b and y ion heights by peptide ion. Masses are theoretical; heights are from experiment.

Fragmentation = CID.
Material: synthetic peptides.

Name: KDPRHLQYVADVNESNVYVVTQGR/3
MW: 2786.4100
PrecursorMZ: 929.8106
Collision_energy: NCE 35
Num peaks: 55
280.661 1 y5^2
330.195 1 y6^2
341.182 1 b3
360.199 1 y3
374.217 1 b6^2
411.727 1 y7^2
438.246 2 b7^2
461.247 8 y4
461.261 8 y8^2
497.283 2 b4
518.283 1 y9^2
519.778 1 b8^2
560.315 10 y5
569.312 4 b9^2
604.830 6 b10^2
626.320 5 y11^2
634.342 2 b5
659.383 9 y6
662.344 14 b11^2
683.341 2 y12^2
711.878 9 b12^2
747.426 4 b6
768.900 8 b13^2
790.389 5 y14^2
822.447 28 y7
833.421 9 b14^2
875.442 11 y16^2
875.485 11 b7
876.937 15 b15^2
921.515 30 y8
983.492 19 b17^2
1021.003 1 y18^2
1035.558 7 y9
1038.548 1 b8
1065.024 9 b18^2
1077.545 3 y19^2
1114.558 11 b19^2
1122.590 11 y10
1137.616 2 b9
1146.074 2 y20^2
1164.093 12 b20^2
1208.653 1 b10
1214.616 4 b21^2
1251.633 6 y11
1272.651 100 y22^2
1278.646 4 b22^2
1307.156 3 b23^2
1323.680 1 b11
1330.165 2 y23^2
1365.676 7 y12
1422.749 3 b12
1464.744 7 y13
1579.771 2 y14
1650.808 2 y15
1665.834 1 b14

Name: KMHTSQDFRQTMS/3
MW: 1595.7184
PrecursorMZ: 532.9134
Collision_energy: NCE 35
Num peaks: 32
199.104 1 b3^2
237.090 3 y2
260.143 1 b2
293.144 2 b5^2
338.138 1 y3
357.174 2 b6^2
385.187 2 y6^2
397.202 2 b3
414.687 7 b7^2
442.700 3 y7^2
466.197 1 y4
498.249 41 b4
506.729 6 y8^2
550.245 1 y9^2
566.272 3 b9^2
585.281 2 b5
600.769 2 y10^2
622.298 3 y5
630.301 8 b10^2
669.299 3 y11^2
680.825 100 b11^2
713.340 1 b6
734.819 11 y12^2
746.345 76 b12^2
769.366 3 y6
828.367 4 b7
884.393 3 y7
1012.452 1 y8
1099.484 1 y9
1131.536 1 b9
1200.531 1 y10
1360.643 1 b11

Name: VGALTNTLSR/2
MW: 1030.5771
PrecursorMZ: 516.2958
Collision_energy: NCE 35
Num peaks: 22
157.097 6 b2
175.119 3 y1
228.134 21 b3
262.151 14 y2
295.666 1 y5^2
341.218 15 b4
346.190 1 y6^2
375.235 9 y3
402.732 5 y7^2
438.251 8 y8^2
442.266 8 b5
466.762 5 y9^2
476.283 13 y4
556.309 3 b6
590.326 42 y5
657.357 2 b7
691.373 100 y6
770.441 6 b8
804.457 25 y7
857.473 2 b9
875.495 11 y8
932.516 12 y9

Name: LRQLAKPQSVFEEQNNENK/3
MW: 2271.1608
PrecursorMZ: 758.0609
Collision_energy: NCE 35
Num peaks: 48
252.624 1 y4^2
256.171 1 b4^2
261.156 9 y2
270.192 3 b2
309.646 1 y5^2
390.198 2 y3
398.251 4 b3
404.264 1 b7^2
438.196 1 y7^2
468.293 7 b8^2
502.718 3 y8^2
504.241 9 y4
511.335 16 b4
511.809 16 b9^2
561.343 23 b10^2
576.252 4 y9^2
582.372 55 b5
618.284 17 y5
625.786 10 y10^2
634.877 15 b11^2
669.302 2 y11^2
699.399 26 b12^2
710.467 100 b6
746.343 58 y6
763.920 11 b13^2
781.858 25 y13^2
807.520 2 b7
827.949 22 b14^2
845.905 5 y14^2
875.385 37 y7
881.424 3 y15^2
884.971 21 b15^2
935.578 8 b8
941.992 18 b16^2
1001.995 9 y17^2
1004.428 37 y8
1022.611 2 b9
1080.046 1 y18^2
1121.679 7 b10
1151.496 70 y9
1250.565 11 y10
1268.747 2 b11
1337.597 18 y11
1397.790 1 b12
1465.655 1 y12
1526.833 1 b13
1562.708 3 y13
1654.891 1 b14

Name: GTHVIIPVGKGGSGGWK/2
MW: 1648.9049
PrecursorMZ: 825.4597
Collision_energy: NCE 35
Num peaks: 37
296.135 6 b3
333.192 1 y2
390.214 1 y3
395.204 13 b4
409.250 1 b8^2
417.217 1 y9^2
447.235 1 y4
508.288 24 b5
515.277 1 y11^2
530.319 1 b11^2
534.267 1 y5
571.819 1 y12^2
591.289 1 y6
602.346 1 b13^2
621.372 40 b6
628.362 1 y13^2
648.310 6 y7
677.896 4 y14^2
718.425 1 b7
746.425 15 y15^2
752.407 6 b16^2
776.405 3 y8
796.949 5 y16^2
833.426 4 y9
874.515 1 b9
932.495 2 y10
1002.609 1 b10
1029.548 100 y11
1059.631 1 b11
1116.652 2 b12
1142.632 30 y12
1203.684 1 b13
1255.716 31 y13
1260.706 1 b14
1317.727 1 b15
1354.784 5 y14
1503.807 2 b16

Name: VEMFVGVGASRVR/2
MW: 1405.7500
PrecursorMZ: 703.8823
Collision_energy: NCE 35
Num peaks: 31
229.118 10 b2
274.187 3 y2
323.193 1 y6^2
360.159 9 b3
372.727 2 y7^2
401.238 5 y8^2
430.288 2 y3
450.772 7 y9^2
507.227 8 b4
517.320 3 y4
524.307 11 y10^2
567.292 1 b11^2
588.358 6 y5
589.827 100 y11^2
606.296 2 b5
616.826 1 b12^2
645.379 28 y6
654.348 10 y12^2
663.317 5 b6
744.448 8 y7
762.385 2 b7
801.469 25 y8
819.407 1 b8
890.444 1 b9
900.537 10 y9
977.476 1 b10
1047.606 4 y10
1133.577 8 b11
1178.646 2 y11
1232.646 15 b12
1307.689 1 y12

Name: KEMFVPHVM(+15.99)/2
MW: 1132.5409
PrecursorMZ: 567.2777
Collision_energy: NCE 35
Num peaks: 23
166.053 3 y1
250.120 1 y4^2
258.145 7 b2
265.122 15 y2
268.630 1 b4^2
318.165 1 b5^2
366.691 1 b6^2
373.189 1 y6^2
389.185 6 b3
402.181 7 y3
435.221 40 b7^2
438.709 1 y7^2
484.755 20 b8^2
499.233 100 y4
503.230 2 y8^2
598.302 16 y5
635.322 51 b5
732.375 4 b6
745.370 19 y6
869.434 21 b7
876.411 45 y7
968.502 12 b8
1005.453 53 y8

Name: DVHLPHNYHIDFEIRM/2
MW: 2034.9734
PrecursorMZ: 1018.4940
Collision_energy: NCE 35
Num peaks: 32
306.159 4 y2
352.162 85 b3
419.243 33 y3
465.246 55 b4
548.286 8 y4
557.265 1 b9^2
562.298 1 b5
612.298 1 y9^2
613.807 1 b10^2
669.319 3 y10^2
671.320 2 b11^2
695.354 91 y5
699.357 7 b6
809.376 4 b13^2
810.381 29 y6
813.400 21 b7
842.917 8 y13^2
865.918 2 b14^2
923.466 19 y7
976.464 13 b8
1060.524 26 y8
1113.522 9 b9
1223.588 16 y9
1226.607 17 b10
1337.631 15 y10
1341.633 33 b11
1474.690 5 y11
1488.702 3 b12
1571.742 100 y12
1617.745 6 b13
1684.826 4 y13
1730.828 1 b14

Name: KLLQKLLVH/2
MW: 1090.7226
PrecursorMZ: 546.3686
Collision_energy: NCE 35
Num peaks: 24
156.077 16 y1
241.160 1 y4^2
242.168 7 b4^2
242.186 7 b2
255.145 14 y2
305.208 1 y5^2
306.216 1 b5^2
355.270 8 b3
368.229 9 y3
369.237 3 y6^2
419.300 3 b7^2
425.779 10 y7^2
468.834 5 b8^2
481.313 14 y4
482.321 41 y8^2
483.329 22 b4
609.408 18 y5
611.424 10 b5
724.508 9 b6
737.467 15 y6
837.592 19 b7
850.551 42 y7
936.660 100 b8
963.635 16 y8

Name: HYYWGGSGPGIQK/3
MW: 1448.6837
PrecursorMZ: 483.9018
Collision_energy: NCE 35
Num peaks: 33
147.113 10 y1
151.068 1 b2^2
223.142 1 y4^2
271.668 33 y5^2
275.171 33 y2
300.179 18 y6^2
325.640 24 b4^2
343.695 22 y7^2
354.150 15 b5^2
372.206 29 y8^2
382.661 28 b6^2
388.255 7 y3
400.717 24 y9^2
426.177 50 b7^2
445.277 100 y4
454.688 48 b8^2
493.756 1 y10^2
503.214 7 b9^2
542.330 83 y5
575.288 5 y11^2
588.267 91 b11^2
599.351 44 y6
650.272 11 b4
652.296 66 b12^2
656.820 2 y12^2
686.383 18 y7
707.294 26 b5
743.405 11 y8
764.315 20 b6
800.426 4 y9
851.347 6 b7
908.369 9 b8
1062.443 1 b10

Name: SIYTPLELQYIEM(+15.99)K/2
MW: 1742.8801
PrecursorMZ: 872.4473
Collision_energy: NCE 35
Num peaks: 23
294.148 3 y2
364.187 6 b3
423.191 13 y3
465.234 19 b4
536.275 11 y4
562.287 1 b5
675.371 3 b6
690.858 25 y11^2
699.338 19 y5
772.389 49 y12^2
804.414 7 b7
827.397 14 y6
917.498 3 b8
940.481 17 y7
1045.556 7 b9
1069.523 10 y8
1182.608 4 y9
1208.620 8 b10
1279.660 100 y10
1321.704 16 b11
1380.708 18 y11
1450.746 4 b12
1543.771 4 y12

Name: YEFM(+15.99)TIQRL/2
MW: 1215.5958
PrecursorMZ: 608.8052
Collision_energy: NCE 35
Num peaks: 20
265.176 34 y4^2
288.203 41 y2
293.113 52 b2
315.700 1 y5^2
389.218 1 y6^2
416.262 64 y3
440.182 17 b3
462.752 78 y7^2
527.273 3 y8^2
529.346 39 y4
543.258 100 b8^2
587.217 23 b4
630.393 49 y5
688.265 7 b5
777.429 30 y6
801.349 17 b6
924.497 93 y7
929.407 18 b7
1053.540 4 y8
1085.508 1 b8